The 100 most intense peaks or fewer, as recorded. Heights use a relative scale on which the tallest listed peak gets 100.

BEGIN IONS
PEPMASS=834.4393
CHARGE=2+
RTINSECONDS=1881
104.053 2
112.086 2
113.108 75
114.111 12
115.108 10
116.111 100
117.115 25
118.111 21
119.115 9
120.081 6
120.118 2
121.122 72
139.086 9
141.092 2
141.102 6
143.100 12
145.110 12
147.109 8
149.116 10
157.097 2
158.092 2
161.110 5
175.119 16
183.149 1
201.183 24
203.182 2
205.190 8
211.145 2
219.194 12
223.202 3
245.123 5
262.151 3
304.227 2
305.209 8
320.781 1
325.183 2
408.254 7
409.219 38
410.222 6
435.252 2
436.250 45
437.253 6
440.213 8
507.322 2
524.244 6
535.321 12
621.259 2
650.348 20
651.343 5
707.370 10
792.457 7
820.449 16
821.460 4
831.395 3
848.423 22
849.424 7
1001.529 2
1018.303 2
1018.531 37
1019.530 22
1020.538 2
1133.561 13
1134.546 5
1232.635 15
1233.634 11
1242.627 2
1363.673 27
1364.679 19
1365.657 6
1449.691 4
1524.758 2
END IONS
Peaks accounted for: 175.119 [y1]; 262.151 [y2]; 409.219 [y3]; 524.244 [y4]; 848.423 [y7]; 1018.531 [y9]; 1133.561 [y10]; 1232.635 [y11]; 436.250 [b1]; 535.321 [b2]; 650.348 [b3]; 707.370 [b4]; 820.449 [b5]; 158.092 [y1-NH3]; 245.123 [y2-NH3]; 621.259 [y5-NH3]; 831.395 [y7-NH3]; 1242.627 [b9-NH3]; 408.254 [a1]; 507.322 [a2]; 792.457 [a5]; 183.149 [internal LP-CO]; 211.145 [internal LP]; 440.213 [internal PIND]; 104.053 [imm. M]; 112.086 [imm. R-NH3]; 113.108 [reporter ion]; 114.111 [reporter ion]; 115.108 [reporter ion]; 116.111 [reporter ion]; 117.115 [reporter ion]; 118.111 [reporter ion]; 119.115 [reporter ion]; 120.118 [reporter ion]; 121.122 [reporter ion]; 410.222 [y3 isotope]; 437.253 [b1 isotope]; 849.424 [y7 isotope]; 1019.530 [y9 isotope]; 1020.538 [y9 2nd isotope]; 1233.634 [y11 isotope]
Ranking: {"(+304.21)-MVDGLPINDFSR": 0.99}
PTMs: an iTRAQ 8-plex tag on the N-terminus
Monoisotopic mass: 1666.8655 Da
Precursor mass error: -0.9 ppm
Measured neutral mass: 1666.864 Da

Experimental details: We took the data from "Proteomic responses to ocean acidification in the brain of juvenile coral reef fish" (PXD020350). Species sampled: Acanthochromis polyacanthus. Proteolysis: trypsin. The data come from Q Exactive HF.